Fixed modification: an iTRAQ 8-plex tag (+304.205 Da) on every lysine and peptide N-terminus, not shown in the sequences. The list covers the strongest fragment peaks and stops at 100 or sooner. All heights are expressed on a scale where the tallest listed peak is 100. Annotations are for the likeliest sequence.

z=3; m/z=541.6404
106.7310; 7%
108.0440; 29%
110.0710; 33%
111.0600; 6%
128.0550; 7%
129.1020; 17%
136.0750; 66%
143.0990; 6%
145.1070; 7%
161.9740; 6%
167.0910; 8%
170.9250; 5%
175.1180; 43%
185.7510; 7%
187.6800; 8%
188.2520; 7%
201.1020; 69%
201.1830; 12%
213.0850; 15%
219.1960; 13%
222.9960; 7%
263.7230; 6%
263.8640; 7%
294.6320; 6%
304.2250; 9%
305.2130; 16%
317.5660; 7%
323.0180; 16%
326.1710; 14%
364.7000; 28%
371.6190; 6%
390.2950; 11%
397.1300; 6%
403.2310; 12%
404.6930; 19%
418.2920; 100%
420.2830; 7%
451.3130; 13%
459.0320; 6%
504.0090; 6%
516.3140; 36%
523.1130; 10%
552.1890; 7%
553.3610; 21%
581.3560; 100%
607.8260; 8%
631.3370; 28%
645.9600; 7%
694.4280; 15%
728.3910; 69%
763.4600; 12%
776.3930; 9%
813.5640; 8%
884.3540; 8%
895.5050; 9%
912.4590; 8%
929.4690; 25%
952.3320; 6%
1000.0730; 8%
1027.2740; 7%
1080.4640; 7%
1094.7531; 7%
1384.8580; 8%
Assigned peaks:
y1 +R: 175.1180
y3 +VE: 403.2310
y4 +L: 516.3140
y5 +D: 631.3370
y6 +P: 728.3910
y6^2: 364.7000
y8 +SN: 929.4690
b1 +L: 418.2920
b2 +Y: 581.3560
b5 +ISN: 895.5050
y8-NH3: 912.4590
b4-H2O: 763.4600
a1: 390.2950
a2: 553.3610
PD internal: 213.0850
PDL internal: 326.1710
imm Y: 136.0750
whole tag: 305.2130
Candidates:
  LYISNPDLVER: 99%
Modified residues: only the fixed ones
Elemental formula: C66[13C]7H119N18[15N]O22
Calculated mass: 1621.8982 Da
Precursor mass error: +0.7 ppm
Explained intensity: 56%
Backbone bonds with an ion: 8 of 10
Order taken from the database: S4-N5, V9-E10

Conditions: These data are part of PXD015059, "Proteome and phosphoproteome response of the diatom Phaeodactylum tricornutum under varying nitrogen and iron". Origin (species): Phaeodactylum tricornutum. Sample details: material: cells. Digest: trypsin. Instrument | LTQ Orbitrap Velos.